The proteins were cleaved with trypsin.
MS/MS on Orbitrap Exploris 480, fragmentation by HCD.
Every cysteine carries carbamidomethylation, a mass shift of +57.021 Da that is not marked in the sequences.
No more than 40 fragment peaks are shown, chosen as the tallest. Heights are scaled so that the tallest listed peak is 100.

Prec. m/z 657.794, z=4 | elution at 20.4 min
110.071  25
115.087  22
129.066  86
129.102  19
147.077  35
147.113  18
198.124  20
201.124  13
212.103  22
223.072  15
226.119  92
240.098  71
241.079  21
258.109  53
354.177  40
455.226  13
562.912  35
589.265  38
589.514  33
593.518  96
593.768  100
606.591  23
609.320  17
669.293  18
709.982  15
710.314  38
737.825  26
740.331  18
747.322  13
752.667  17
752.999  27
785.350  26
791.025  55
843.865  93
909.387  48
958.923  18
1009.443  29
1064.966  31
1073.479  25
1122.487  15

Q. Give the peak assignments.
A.
147.113: y1
740.331: y6
1122.487: y10
669.293: y12²⁺
737.825: y13²⁺
843.865: y15²⁺
562.912: y15³⁺
909.387: y16²⁺
606.591: y16³⁺
958.923: y17²⁺
1009.443: y18²⁺
1073.479: y19²⁺
791.025: y21³⁺
593.518: y21⁴⁺
258.109: b2
129.102: y1-H2O
1064.966: y19-NH3²⁺
240.098: b2-H2O
241.079: b2-NH3
198.124: internal QP-CO
201.124: internal TV
226.119: internal QP
354.177: internal QPQ
455.226: internal PQQT
110.071: imm. H
593.768: y21⁴⁺ iso1

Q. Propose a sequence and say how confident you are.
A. {"EQPQQTVMPDHSQSASHMETTMK": "99%"}